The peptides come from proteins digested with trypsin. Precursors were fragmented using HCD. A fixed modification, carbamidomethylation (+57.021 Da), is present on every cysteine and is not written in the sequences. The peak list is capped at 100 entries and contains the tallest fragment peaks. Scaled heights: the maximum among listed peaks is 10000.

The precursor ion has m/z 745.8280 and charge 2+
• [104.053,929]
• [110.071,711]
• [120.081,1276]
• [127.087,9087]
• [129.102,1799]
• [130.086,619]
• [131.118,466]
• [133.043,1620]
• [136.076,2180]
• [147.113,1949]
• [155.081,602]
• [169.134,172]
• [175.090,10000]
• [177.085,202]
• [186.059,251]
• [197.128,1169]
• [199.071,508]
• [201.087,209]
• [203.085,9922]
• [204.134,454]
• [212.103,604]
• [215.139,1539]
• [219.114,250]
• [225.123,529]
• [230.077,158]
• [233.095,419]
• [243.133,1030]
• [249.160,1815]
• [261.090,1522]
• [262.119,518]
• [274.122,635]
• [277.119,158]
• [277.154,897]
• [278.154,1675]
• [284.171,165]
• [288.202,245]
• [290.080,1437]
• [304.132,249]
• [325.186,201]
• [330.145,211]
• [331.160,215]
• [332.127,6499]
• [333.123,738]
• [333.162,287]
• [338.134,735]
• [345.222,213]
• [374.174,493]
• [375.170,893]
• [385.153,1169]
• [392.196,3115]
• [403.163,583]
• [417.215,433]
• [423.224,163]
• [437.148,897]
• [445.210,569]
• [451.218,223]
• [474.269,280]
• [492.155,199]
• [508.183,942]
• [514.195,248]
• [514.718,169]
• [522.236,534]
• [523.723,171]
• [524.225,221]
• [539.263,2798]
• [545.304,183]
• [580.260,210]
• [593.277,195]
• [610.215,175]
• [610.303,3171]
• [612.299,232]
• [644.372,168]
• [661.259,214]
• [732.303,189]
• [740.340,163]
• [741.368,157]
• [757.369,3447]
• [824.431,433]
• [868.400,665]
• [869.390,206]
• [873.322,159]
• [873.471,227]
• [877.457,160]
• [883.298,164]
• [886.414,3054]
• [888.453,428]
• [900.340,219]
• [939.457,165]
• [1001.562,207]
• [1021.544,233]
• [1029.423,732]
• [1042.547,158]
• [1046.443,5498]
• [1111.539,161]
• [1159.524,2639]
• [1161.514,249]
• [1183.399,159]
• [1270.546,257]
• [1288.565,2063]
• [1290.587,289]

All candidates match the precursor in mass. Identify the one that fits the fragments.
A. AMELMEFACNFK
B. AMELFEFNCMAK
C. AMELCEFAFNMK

The answer is AMELCEFAFNMK, option C. Looking at matched b and y ions, we get 9 for A, 10 for B and 15 for C.

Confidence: 0.99
Interpreted peaks: {"imm. M": 104.053, "imm. F": 120.081, "y1-H2O": 129.102, "y1-NH3": 130.086, "imm. C(cam)": 133.043, "y1": 147.113, "a2": 175.090, "b2": 203.085, "internal EL-CO": 215.139, "internal FA": 219.114, "internal EL-H2O": 225.123, "internal ME-CO": 233.095, "internal EL": 243.133, "internal ME": 261.090, "internal FN": 262.119, "internal LC": 274.122, "internal EF": 277.119, "y2": 278.154, "internal CE": 290.080, "a3": 304.132, "b3": 332.127, "internal MEL": 374.174, "y3-NH3": 375.170, "internal ELC-H2O": 385.153, "y3": 392.196, "internal ELC": 403.163, "a4": 417.215, "internal CEF": 437.148, "b4": 445.210, "internal CEFA": 508.183, "y8-H2O++": 514.718, "y4-NH3": 522.236, "y8++": 523.723, "y8++ iso1": 524.225, "y4": 539.263, "y9++": 580.260, "y5-NH3": 593.277, "y5": 610.303, "y6-NH3": 740.340, "y6": 757.369, "y7-H2O": 868.400, "y7-NH3": 869.390, "y7": 886.414, "y8-NH3": 1029.423, "y8": 1046.443, "y9": 1159.524, "y10-H2O": 1270.546, "y10": 1288.565}